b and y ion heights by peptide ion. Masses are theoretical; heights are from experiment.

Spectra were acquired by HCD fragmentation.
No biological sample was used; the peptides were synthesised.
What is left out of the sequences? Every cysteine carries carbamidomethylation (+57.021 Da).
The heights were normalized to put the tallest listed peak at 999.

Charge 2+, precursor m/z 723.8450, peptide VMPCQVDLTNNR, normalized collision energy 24
231.116 : 26 (b2); 403.205 : 9 (y3); 504.252 : 16 (y4); 560.264 : 9 (y9^2+); 608.791 : 999 (y10^2+); 616.258 : 3 (b5)
617.337 : 25 (y5); 674.311 : 41 (y11^2+); 715.327 : 19 (b6); 732.363 : 39 (y6); 831.432 : 26 (y7); 959.490 : 34 (y8)
1119.521 : 13 (y9); 1216.574 : 94 (y10)

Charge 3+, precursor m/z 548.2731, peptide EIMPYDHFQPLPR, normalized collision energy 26
175.119 : 6 (y1); 241.658 : 14 (y4^2+); 243.134 : 116 (b2); 272.172 : 17 (y2); 374.174 : 10 (b3); 385.256 : 6 (y3)
447.751 : 21 (y7^2+); 482.309 : 125 (y4); 505.264 : 40 (y8^2+); 586.796 : 84 (y9^2+); 610.367 : 30 (y5); 635.322 : 999 (y10^2+)
700.843 : 348 (y11^2+); 757.436 : 20 (y6); 894.494 : 14 (y7); 1009.521 : 6 (y8); 1269.637 : 6 (y10)

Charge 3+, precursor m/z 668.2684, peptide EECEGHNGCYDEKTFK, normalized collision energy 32
147.113 : 289 (y1); 259.092 : 201 (b2); 294.181 : 331 (y2); 326.687 : 78 (y5^2+); 395.229 : 397 (y3); 465.732 : 71 (y7^2+)
523.324 : 223 (y4); 631.280 : 108 (y10^2+); 652.366 : 407 (y5); 699.809 : 294 (y11^2+); 728.320 : 646 (y12^2+); 767.393 : 472 (y6)
792.841 : 416 (y13^2+); 872.856 : 999 (y14^2+); 930.457 : 378 (y7); 937.378 : 94 (y15^2+); 1090.487 : 95 (y8); 1147.509 : 197 (y9)
1261.552 : 307 (y10)

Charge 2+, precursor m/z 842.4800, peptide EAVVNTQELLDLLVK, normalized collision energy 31
147.113 : 133 (y1); 201.087 : 999 (b2); 246.181 : 177 (y2); 300.155 : 879 (b3); 359.265 : 144 (y3); 399.224 : 94 (b4)
472.349 : 262 (y4); 513.267 : 20 (b5); 587.376 : 239 (y5); 614.314 : 25 (b6); 700.460 : 223 (y6); 813.544 : 218 (y7)
871.416 : 19 (b8); 942.587 : 340 (y8); 1070.646 : 258 (y9); 1171.693 : 331 (y10); 1212.611 : 17 (b11); 1285.736 : 629 (y11)
1384.805 : 313 (y12); 1483.873 : 27 (y13)

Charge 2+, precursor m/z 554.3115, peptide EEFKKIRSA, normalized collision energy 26
259.092 : 300 (b2); 333.188 : 165 (y3); 351.735 : 98 (y6^2+); 406.161 : 62 (b3); 425.269 : 999 (y7^2+); 446.272 : 333 (y4)
466.272 : 122 (b7^2+); 489.790 : 272 (y8^2+); 509.788 : 198 (b8^2+); 534.256 : 25 (b4); 574.367 : 776 (y5); 662.351 : 75 (b5)
702.462 : 301 (y6); 775.435 : 47 (b6); 849.531 : 215 (y7)

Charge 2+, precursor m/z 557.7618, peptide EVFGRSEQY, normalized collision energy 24
182.081 : 463 (y1); 229.118 : 340 (b2); 310.140 : 130 (y2); 376.187 : 32 (b3); 439.182 : 8 (y3); 443.706 : 385 (y7^2+)
467.225 : 117 (b8^2+); 493.241 : 26 (y8^2+); 526.214 : 16 (y4); 589.309 : 25 (b5); 676.341 : 17 (b6); 682.315 : 30 (y5)
739.337 : 339 (y6); 805.384 : 144 (b7); 886.405 : 999 (y7); 933.442 : 211 (b8); 985.474 : 10 (y8)

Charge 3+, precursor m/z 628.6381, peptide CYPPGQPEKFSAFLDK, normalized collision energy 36
147.113 : 615 (y1); 262.140 : 648 (y2); 324.101 : 284 (b2); 375.224 : 312 (y3); 421.154 : 54 (b3); 522.292 : 281 (y4)
591.314 : 233 (y10^2+); 680.361 : 254 (y6); 732.380 : 637 (y13^2+); 780.906 : 999 (y14^2+); 827.430 : 257 (y7); 955.525 : 198 (y8)
1181.620 : 586 (y10); 1366.700 : 57 (y12)

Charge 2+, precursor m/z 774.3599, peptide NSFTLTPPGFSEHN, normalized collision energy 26
202.082 : 44 (b2); 270.120 : 15 (y2); 349.151 : 88 (b3); 399.162 : 5 (y3); 442.698 : 28 (y8^2+); 450.198 : 81 (b4)
486.194 : 22 (y4); 493.222 : 6 (y9^2+); 563.282 : 32 (b5); 633.263 : 3 (y5); 664.330 : 101 (b6); 673.822 : 6 (y12^2+)
690.284 : 32 (y6); 708.333 : 10 (b13^2+); 761.383 : 5 (b7); 787.337 : 72 (y7); 884.390 : 999 (y8); 985.437 : 312 (y9)
1062.526 : 6 (b10); 1098.521 : 93 (y10); 1199.569 : 122 (y11); 1346.638 : 17 (y12)

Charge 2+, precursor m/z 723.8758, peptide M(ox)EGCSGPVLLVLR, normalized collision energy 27
175.119 : 138 (y1); 277.085 : 599 (b2); 288.203 : 329 (y2); 334.107 : 271 (b3); 387.271 : 402 (y3); 405.284 : 40 (y7^2+)
433.795 : 8 (y8^2+); 494.137 : 222 (b4); 500.355 : 377 (y4); 557.326 : 41 (y10^2+); 581.169 : 87 (b5); 585.837 : 33 (y11^2+)
613.440 : 339 (y5); 638.191 : 68 (b6); 650.358 : 19 (y12^2+); 712.508 : 36 (y6); 809.561 : 636 (y7); 834.312 : 79 (b8)
866.582 : 868 (y8); 947.396 : 95 (b9); 953.614 : 959 (y9); 1060.480 : 99 (b10); 1113.645 : 379 (y10); 1159.549 : 83 (b11)
1170.666 : 999 (y11); 1272.633 : 30 (b12); 1299.709 : 100 (y12)

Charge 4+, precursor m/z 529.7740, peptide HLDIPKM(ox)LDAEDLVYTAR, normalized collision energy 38
175.119 : 234 (y1); 240.134 : 9 (b4^2+); 246.156 : 71 (y2); 251.150 : 294 (b2); 255.637 : 16 (y4^2+); 347.204 : 266 (y3)
366.177 : 217 (b3); 426.226 : 9 (b7^2+); 479.261 : 349 (b4); 482.768 : 56 (b8^2+); 510.267 : 999 (y4); 540.281 : 69 (b9^2+)
575.800 : 30 (b10^2+); 576.314 : 44 (b5); 609.336 : 306 (y5); 640.321 : 30 (b11^2+); 697.835 : 118 (b12^2+); 704.409 : 44 (b6)
722.420 : 44 (y6); 837.446 : 27 (y7); 966.489 : 16 (y8)

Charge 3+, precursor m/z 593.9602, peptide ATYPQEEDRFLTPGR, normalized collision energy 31
165.100 : 5 (y3^2+); 173.092 : 65 (b2); 175.119 : 46 (y1); 329.193 : 38 (y3); 423.751 : 50 (y7^2+); 430.241 : 27 (y4)
481.264 : 43 (y8^2+); 543.325 : 8 (y5); 545.786 : 33 (y9^2+); 610.307 : 120 (y10^2+); 674.336 : 150 (y11^2+); 690.393 : 17 (y6)
722.863 : 999 (y12^2+); 726.344 : 5 (b12^2+); 804.394 : 200 (y13^2+); 854.918 : 25 (y14^2+)

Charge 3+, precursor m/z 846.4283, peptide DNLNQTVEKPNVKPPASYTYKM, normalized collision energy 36
150.058 : 42 (y1); 230.077 : 999 (b2); 278.153 : 273 (y2); 343.161 : 182 (b3); 441.217 : 52 (y3); 457.204 : 61 (b4)
480.728 : 41 (y8^2+); 529.255 : 116 (y9^2+); 542.264 : 59 (y4); 585.263 : 59 (b5); 686.310 : 28 (b6); 705.328 : 33 (y5)
748.384 : 56 (y13^2+); 812.432 : 73 (y14^2+); 863.397 : 30 (y7); 926.487 : 42 (y16^2+); 960.450 : 142 (y8); 977.011 : 44 (y17^2+)
1057.502 : 464 (y9); 1098.062 : 36 (y19^2+); 1185.597 : 31 (y10); 1495.761 : 48 (y13)

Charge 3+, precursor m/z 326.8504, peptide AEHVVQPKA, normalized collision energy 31
158.105 : 51 (y3^2+); 218.150 : 353 (y2); 315.203 : 460 (y3); 338.146 : 999 (b3); 437.214 : 345 (b4); 536.283 : 102 (b5)

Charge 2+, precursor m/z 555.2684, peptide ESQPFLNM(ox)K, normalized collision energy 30
147.113 : 22 (y1); 217.082 : 21 (b2); 294.148 : 64 (y2); 334.675 : 12 (y5^2+); 345.140 : 34 (b3); 383.202 : 285 (y6^2+)
408.191 : 229 (y3); 521.275 : 178 (y4); 668.344 : 129 (y5); 765.396 : 999 (y6); 893.455 : 6 (y7); 980.487 : 5 (y8)